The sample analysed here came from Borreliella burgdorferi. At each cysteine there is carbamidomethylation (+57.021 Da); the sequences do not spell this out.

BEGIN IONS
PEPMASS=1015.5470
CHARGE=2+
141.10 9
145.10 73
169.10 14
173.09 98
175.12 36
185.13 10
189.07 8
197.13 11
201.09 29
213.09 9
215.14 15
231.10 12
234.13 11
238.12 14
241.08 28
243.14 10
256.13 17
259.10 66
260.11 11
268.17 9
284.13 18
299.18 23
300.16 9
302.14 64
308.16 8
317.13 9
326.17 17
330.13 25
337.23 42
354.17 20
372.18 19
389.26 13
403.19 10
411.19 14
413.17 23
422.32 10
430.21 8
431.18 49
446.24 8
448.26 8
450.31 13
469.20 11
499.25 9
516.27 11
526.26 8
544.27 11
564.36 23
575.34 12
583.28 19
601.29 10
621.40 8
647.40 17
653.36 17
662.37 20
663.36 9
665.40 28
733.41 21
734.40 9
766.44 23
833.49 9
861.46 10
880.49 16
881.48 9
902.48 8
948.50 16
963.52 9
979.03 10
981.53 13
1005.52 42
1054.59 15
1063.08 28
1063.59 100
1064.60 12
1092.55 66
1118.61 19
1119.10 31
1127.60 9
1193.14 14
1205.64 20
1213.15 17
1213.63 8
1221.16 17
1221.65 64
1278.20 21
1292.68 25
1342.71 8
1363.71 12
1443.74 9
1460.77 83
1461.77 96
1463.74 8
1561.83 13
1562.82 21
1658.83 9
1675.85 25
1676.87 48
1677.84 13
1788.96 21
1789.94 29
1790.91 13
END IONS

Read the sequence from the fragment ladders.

The precursor appears at m/z 1015.5470 with charge 2+; its neutral mass is 2029.079 Da.

For the y series, read from the C-terminus and start from water plus a proton (19.018):
y1 175.12: +156.10 = R
y3 389.26: +214.14 = possibly L/I + T (order not shown)
y4 575.34: +186.08 = W
y5 662.37: +87.03 = S
y6 733.41: +71.04 = A
y7 861.46: +128.05 = Q
y8 948.50: +87.04 = S
y9 1005.52: +57.02 = G
y10 1092.55: +87.03 = S
y11 1205.64: +113.09 = L/I
y12 1292.68: +87.04 = S
y13 1363.71: +71.03 = A
y14 1460.77: +97.06 = P
y15 1561.83: +101.06 = T
y17 1788.96: +227.13 = possibly A + R, or L/I + N, or Q + V (order not shown)
How far from the last y ion to MH+? 241.13 = possibly L/I + Q (order not shown)

Combined: [gap 241.13][gap 227.13]TPASLSGSQASW[gap 214.14]R. These steps give only the mass of each gap. I and L are not distinguished.

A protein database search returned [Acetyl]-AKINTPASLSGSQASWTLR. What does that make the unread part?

[Acetyl]-AK weighs 241.143, for the gap of 241.13.
IN weighs 227.127, for the gap of 227.13.
TL weighs 214.132, for the gap of 214.14.
The peptide's calculated mass is 2029.059 Da.

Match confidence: confident, 99%
Peaks accounted for: 175.12 [y1]; 238.12 [int PAS-H2O]; 256.13 [int PAS]; 337.23 [b3-H2O]; 389.26 [y3]; 575.34 [y4]; 662.37 [y5]; 663.36 [y5 iso1]; 733.41 [y6]; 734.40 [y6 iso1]; 861.46 [y7]; 948.50 [y8]; 1005.52 [y9]; 1064.60 [b11-H2O]; 1092.55 [y10]; 1205.64 [y11]; 1292.68 [y12]; 1363.71 [y13]; 1443.74 [y14-NH3]; 1460.77 [y14]; 1461.77 [y14 iso1]; 1561.83 [y15]; 1562.82 [y15 iso1]; 1658.83 [y16-NH3]; 1675.85 [y16]; 1676.87 [y16 iso1]; 1788.96 [y17]; 1789.94 [y17 iso1]